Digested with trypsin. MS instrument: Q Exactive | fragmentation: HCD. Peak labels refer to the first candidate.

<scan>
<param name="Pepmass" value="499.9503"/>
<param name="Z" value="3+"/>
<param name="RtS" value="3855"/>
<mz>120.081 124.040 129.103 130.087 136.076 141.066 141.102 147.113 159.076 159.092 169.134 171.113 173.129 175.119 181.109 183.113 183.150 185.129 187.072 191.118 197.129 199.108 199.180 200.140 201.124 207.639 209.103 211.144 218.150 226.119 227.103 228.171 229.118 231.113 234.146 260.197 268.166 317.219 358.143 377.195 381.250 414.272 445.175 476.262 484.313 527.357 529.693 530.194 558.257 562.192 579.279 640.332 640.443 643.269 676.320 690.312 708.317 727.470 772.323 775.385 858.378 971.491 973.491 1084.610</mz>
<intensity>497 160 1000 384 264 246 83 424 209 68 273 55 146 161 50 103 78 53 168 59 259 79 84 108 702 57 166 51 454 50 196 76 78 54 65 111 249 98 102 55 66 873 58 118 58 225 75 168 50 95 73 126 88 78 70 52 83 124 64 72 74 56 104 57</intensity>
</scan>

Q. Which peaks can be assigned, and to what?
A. 147.113 y(1) +K, 218.150 y(2) +A, 317.219 y(3) +V, 414.272 y(4) +P, 207.639 y(4)²⁺, 527.357 y(5) +L, 640.443 y(6) +L, 727.470 y(7) +S, 1084.610 y(10) +PEM, 187.072 b(2) +GE, 640.332 b(6), 971.491 b(9) +MSL, 129.103 y(1)-H2O, 130.087 y(1)-NH3, 200.140 y(2)-H2O, 201.124 y(2)-NH3, 199.108 b(4)-NH3²⁺, 159.076 a(2), 268.166 int. PVA, 358.143 int. PEM, 381.250 int. LPVA, 445.175 int. PEMS, 558.257 int. PEMSL

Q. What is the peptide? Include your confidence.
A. GEVKPEMSLLPVAK
Confidence: very high, 99%
Close rivals: none

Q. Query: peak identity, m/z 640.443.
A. The peak at m/z 640.443 is y(6): the last 6 residues (LLPVAK), charge 1+.